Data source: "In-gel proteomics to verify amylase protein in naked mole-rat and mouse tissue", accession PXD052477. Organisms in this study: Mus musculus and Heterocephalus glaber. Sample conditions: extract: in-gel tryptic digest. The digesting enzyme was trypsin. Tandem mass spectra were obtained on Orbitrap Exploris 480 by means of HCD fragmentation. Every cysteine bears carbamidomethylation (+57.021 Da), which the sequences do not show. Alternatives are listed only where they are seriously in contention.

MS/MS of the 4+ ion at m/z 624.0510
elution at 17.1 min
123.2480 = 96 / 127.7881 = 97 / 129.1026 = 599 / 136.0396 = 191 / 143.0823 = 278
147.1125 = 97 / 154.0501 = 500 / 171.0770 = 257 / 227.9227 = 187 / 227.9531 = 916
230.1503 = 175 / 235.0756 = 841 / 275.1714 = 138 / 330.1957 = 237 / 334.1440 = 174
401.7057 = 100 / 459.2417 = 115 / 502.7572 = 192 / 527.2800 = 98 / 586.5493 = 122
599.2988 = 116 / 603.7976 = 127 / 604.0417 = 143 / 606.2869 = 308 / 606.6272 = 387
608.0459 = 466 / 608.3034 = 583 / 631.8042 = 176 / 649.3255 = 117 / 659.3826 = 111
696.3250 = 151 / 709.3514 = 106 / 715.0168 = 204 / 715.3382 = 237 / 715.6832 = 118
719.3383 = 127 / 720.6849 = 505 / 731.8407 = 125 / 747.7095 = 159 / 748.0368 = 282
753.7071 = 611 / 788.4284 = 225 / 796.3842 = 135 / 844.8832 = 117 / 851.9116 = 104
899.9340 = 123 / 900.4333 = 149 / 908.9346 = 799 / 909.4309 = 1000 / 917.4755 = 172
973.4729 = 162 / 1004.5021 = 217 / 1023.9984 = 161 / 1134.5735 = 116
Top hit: SM(+15.99)VNTKPEKAEEESEEVREQK (0.99)
PTMs: oxidation on M2 | Chemical formula: C101H169N29O42S | Theoretical neutral mass: 2492.1701 Da | Precursor mass error: +1.9 ppm | Backbone bonds with an ion: 12 of 20 | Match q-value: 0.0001 | From protein: Hsp90 co-chaperone Cdc37 (Cdc37, A0AAX6RTZ0) | Position in protein: 177-197 | Measured neutral mass: 2492.175 Da
Labelled peaks: {"y1": 147.1125, "y2": 275.1714, "y5": 659.3826, "y5^2": 330.1957, "y6": 788.4284, "y7": 917.4755, "y7^2": 459.2417, "y8": 1004.5021, "y8^2": 502.7572, "y10^2": 631.8042, "y11^2": 696.3250, "y12^2": 731.8407, "y15^2": 908.9346, "y15^3": 606.2869, "y18^3": 720.6849, "y19^3": 753.7071, "b2": 235.0756, "b3": 334.1440, "y1-H2O": 129.1026, "y7-NH3": 900.4333, "y15-H2O^2": 899.9340, "b2-CH4SO": 171.0770, "b15-NH3^2": 844.8832, "y15^3 13C": 606.6272, "y15^2 13C": 909.4309}